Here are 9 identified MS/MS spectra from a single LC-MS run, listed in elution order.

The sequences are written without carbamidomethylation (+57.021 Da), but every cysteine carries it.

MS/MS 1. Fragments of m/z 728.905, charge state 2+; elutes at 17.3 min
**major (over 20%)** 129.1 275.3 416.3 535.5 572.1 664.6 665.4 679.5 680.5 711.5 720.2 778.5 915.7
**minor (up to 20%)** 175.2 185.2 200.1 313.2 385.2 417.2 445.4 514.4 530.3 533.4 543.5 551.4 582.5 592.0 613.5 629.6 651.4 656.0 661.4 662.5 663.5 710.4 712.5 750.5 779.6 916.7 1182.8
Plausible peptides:
1) GAADGGLHVPHGIKK [0.99]
What each peak is: 129.1 = b2, 200.1 = b3, 275.3 = y2, 445.4 = y4, 514.4 = a7, 535.5 = b12^2, 543.5 = y10^2, 572.1 = y11^2, 582.5 = y5, 592.0 = b13^2, 629.6 = y12^2, 651.4 = a8, 656.0 = b14^2 or y13-H2O^2, 661.4 = y6-H2O or b8-H2O, 679.5 = y6, 680.5 = y6 iso1, 720.2 = prec-H2O^2, 750.5 = a9, 778.5 = y7, 779.6 = y7 iso1, 915.7 = y8, 916.7 = y8 iso1, 1182.8 = b13

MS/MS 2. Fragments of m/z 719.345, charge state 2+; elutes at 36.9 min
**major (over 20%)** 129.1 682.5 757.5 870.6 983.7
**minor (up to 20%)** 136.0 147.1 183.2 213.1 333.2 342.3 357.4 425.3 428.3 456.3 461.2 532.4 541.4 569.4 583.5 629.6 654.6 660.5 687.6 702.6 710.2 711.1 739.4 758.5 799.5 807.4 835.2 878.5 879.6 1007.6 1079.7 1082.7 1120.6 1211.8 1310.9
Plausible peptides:
1) VAM[Oxidation]LEAGCLGSSAR [0.90]
What each peak is: 333.2 = y3, 532.4 = a5, 660.5 = a7, 807.4 = y8, 878.5 = y9, 879.6 = y9 iso1, 1007.6 = y10, 1120.6 = y11

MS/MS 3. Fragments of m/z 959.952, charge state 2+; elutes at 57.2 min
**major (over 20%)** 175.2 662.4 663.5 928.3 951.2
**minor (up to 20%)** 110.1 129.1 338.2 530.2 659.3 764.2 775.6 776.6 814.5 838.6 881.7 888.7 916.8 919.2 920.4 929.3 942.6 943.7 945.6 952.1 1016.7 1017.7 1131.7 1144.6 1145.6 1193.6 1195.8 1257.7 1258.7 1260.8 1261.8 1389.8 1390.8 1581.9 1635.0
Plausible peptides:
1) SGM[Oxidation]THEEDQLIPNLYR [0.99]
What each peak is: 110.1 = imm. H, 175.2 = y1, 338.2 = y2, 530.2 = b5, 659.3 = b6, 662.4 = y5, 663.5 = y5 iso1, 764.2 = y12^2, 775.6 = y6, 814.5 = y13^2, 888.7 = y7, 916.8 = y15^2, 951.2 = prec-H2O^2, 1016.7 = y8, 1017.7 = y8 iso1, 1131.7 = y9, 1144.6 = b10, 1257.7 = b11, 1258.7 = b11 iso1, 1260.8 = y10, 1261.8 = y10 iso1, 1389.8 = y11, 1390.8 = y11 iso1, 1581.9 = b14

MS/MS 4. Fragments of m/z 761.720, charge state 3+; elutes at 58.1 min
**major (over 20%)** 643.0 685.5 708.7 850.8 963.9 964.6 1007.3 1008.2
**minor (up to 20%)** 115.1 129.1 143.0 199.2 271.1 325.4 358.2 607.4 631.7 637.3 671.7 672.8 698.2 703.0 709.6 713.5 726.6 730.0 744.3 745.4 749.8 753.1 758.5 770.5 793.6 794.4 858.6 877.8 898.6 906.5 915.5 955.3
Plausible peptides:
1) AAQSPENNEEVQQLKIDLEK [0.99]
What each peak is: 115.1 = a2, 129.1 = y1-H2O, 143.0 = b2, 271.1 = b3, 358.2 = b4, 607.4 = y10^2, 643.0 = y16^3, 671.7 = y11^2 or y17^3, 698.2 = b7, 713.5 = b13^2, 745.4 = y6, 793.6 = y13^2, 794.4 = b8-H2O, 850.8 = y14^2, 858.6 = y7, 915.5 = y15^2, 963.9 = y16^2, 1007.3 = y17^2

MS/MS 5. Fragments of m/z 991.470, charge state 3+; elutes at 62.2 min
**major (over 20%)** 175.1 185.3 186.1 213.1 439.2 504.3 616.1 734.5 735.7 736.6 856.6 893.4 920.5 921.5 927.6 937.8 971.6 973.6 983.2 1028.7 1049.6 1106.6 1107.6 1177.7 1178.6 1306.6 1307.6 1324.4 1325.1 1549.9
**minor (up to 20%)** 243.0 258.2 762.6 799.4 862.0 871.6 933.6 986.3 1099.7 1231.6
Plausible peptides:
1) VLLPPDESTTQATAGGQEAGEGETESLER [0.90]
What each peak is: 175.1 = y1, 185.3 = a2, 213.1 = b2, 504.3 = y4, 734.5 = y6, 920.5 = y8, 921.5 = y8 iso1, 1049.6 = y9, 1106.6 = y10, 1107.6 = y10 iso1, 1177.7 = y11, 1178.6 = y11 iso1, 1306.6 = y12, 1307.6 = y12 iso1, 1324.4 = y26^2

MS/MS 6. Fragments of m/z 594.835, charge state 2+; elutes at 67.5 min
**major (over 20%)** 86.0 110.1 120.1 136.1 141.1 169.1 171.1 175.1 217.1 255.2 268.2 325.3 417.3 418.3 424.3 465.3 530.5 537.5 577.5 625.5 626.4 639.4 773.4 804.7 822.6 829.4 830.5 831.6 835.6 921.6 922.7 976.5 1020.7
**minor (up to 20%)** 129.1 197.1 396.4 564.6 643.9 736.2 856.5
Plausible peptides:
1) APVVYEELLR [0.99]
What each peak is: 136.1 = imm. Y, 141.1 = a2, 169.1 = b2, 175.1 = y1, 268.2 = b3, 530.5 = y4, 822.6 = y6, 921.6 = y7, 922.7 = y7 iso1, 1020.7 = y8

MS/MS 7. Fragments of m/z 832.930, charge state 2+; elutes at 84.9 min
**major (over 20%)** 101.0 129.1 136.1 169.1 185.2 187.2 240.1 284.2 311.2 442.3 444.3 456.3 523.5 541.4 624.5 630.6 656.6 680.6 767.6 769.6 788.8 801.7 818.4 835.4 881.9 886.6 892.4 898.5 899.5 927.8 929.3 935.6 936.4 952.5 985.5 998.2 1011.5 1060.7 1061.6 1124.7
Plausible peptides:
1) EQALVLLPTFACM[Oxidation]R [0.90]
What each peak is: 240.1 = b2-H2O, 311.2 = b3-H2O, 442.3 = b4, 523.5 = b5-H2O, 541.4 = b5, 767.6 = b7, 898.5 = y7, 899.5 = y7 iso1, 1011.5 = y8, 1124.7 = y9

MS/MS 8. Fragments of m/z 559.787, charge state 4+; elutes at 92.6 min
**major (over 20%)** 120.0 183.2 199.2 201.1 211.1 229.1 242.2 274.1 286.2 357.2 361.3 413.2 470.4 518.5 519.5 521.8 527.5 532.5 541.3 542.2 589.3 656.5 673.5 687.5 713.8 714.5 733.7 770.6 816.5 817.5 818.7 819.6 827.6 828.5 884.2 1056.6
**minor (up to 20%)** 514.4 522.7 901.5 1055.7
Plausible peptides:
1) DLGAIINLDDASHLDFLHEK [0.99]
What each peak is: 120.0 = imm. F, 201.1 = a2, 211.1 = b2-H2O, 229.1 = b2, 286.2 = b3, 357.2 = b4, 413.2 = y3, 470.4 = b5, 656.5 = y11^2, 673.5 = y5, 713.8 = y12^2, 770.6 = y13^2, 827.6 = y14^2, 884.2 = y15^2, 901.5 = y7

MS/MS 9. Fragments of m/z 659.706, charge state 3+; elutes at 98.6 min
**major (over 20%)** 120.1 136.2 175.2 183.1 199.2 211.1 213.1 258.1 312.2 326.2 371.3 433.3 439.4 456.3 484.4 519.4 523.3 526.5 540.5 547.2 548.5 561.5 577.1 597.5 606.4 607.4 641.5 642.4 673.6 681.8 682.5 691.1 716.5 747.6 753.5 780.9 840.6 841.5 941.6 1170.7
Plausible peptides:
1) SGLLLLPLTQTSFSSVASR [0.99]
What each peak is: 120.1 = imm. F, 175.2 = y1, 258.1 = b3, 371.3 = b4, 484.4 = b5, 519.4 = y5, 526.5 = y10-H2O^2, 597.5 = b6, 606.4 = y6, 607.4 = y6 iso1, 642.4 = y12^2, 691.1 = y13^2, 747.6 = y14^2, 753.5 = y7, 840.6 = y8, 841.5 = y8 iso1, 941.6 = y9, 1170.7 = y11

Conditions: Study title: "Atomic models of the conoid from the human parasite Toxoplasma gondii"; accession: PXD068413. Taxonomy: Toxoplasma gondii. The enzyme used for digestion was trypsin. Instrument = Orbitrap Eclipse. The fragment scans are low resolution (about ±0.5 m/z).